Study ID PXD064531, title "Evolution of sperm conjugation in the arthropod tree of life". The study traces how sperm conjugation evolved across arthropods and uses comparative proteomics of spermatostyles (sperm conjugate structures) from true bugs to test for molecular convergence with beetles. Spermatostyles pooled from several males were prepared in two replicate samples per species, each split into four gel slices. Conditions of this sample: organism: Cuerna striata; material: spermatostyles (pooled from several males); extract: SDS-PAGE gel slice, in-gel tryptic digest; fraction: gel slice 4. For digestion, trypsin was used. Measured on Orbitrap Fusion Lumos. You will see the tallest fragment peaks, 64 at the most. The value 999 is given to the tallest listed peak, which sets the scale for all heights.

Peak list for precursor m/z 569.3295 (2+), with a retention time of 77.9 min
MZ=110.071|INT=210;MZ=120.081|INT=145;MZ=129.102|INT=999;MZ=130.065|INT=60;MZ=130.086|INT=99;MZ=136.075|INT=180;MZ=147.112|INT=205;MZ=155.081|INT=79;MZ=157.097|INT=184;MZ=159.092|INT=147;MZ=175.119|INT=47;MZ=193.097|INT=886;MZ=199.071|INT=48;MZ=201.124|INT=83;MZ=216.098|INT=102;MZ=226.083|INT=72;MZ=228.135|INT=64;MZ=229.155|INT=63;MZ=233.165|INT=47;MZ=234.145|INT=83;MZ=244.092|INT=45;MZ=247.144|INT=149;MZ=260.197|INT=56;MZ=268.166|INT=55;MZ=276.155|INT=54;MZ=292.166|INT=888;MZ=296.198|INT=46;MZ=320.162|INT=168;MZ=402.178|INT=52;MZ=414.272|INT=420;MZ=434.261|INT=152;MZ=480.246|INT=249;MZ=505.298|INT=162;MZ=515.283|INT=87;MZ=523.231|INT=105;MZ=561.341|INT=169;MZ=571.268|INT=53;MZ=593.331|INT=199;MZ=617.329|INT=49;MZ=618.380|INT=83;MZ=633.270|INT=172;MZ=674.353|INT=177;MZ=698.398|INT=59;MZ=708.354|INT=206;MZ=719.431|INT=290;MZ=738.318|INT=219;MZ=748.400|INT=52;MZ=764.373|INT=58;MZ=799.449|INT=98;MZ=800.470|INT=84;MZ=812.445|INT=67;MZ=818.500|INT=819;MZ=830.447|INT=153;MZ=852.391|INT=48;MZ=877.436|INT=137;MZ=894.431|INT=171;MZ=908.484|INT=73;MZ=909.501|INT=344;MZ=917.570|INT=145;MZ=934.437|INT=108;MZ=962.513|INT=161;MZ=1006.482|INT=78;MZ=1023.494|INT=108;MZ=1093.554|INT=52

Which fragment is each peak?
y1-H2O 129.102, y1-NH3 130.086, imm(Y) 136.075, y1 147.112, a1 193.097, y2 234.145, a2 292.166, b2 320.162, y4 434.261, y5 505.298, y6 618.380, y7 719.431, y8 818.500, y9 917.570

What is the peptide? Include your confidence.
(+57.02)-YVVTLASLSK, probability 85%

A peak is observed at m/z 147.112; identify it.
The ion observed at m/z 147.112 is y1. It represents the last residue (K), charge 1+.